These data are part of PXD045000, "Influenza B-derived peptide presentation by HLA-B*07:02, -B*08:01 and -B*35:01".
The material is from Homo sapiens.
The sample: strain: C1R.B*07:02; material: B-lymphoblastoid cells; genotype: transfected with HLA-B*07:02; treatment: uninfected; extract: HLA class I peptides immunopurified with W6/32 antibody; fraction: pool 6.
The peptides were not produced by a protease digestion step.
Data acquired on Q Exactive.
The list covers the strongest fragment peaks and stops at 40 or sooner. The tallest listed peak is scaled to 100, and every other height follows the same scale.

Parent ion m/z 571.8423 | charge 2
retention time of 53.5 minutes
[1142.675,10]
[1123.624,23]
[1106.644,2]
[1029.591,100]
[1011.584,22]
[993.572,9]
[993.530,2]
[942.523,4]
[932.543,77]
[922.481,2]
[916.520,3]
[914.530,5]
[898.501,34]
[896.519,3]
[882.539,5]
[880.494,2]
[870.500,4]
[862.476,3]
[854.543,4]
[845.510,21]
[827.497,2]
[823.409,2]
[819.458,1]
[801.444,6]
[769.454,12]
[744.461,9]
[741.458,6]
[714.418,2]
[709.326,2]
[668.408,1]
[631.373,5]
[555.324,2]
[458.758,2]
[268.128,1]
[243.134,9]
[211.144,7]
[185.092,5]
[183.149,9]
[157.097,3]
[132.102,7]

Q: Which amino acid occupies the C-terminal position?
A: L/I, leucine or isoleucine.

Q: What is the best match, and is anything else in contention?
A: LPSTLRTLEL
Confidence: confident, 99%

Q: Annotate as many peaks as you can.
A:
  1029.591 y9
  932.543 y8
  1011.584 b9
  845.510 y7
  769.454 b7
  1142.675 precursor
  993.572 b9-H2O
  243.134 y2-H2O
  744.461 y6
  183.149 a2
  211.144 b2
  132.102 y1
  741.458 a7
  914.530 y8-H2O
  631.373 y5
  185.092 int. PS
  882.539 b8
  854.543 a8
  157.097 int. PS-CO
  827.497 y7-H2O
  555.324 int. PSTLR
  668.408 b6

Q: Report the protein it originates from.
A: F-box/LRR-repeat protein 12 (FBXL12, Q9NXK8), residues 122 to 131.

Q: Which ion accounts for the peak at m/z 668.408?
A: You are looking at b6 at m/z 668.408, which corresponds to the first 6 residues (LPSTLR), charge 1+.

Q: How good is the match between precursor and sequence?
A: Compared with the calculated m/z (571.8426), the error amounts to -0.5 ppm.

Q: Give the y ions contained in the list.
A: y1, y5, y6, y7, y8 and y9.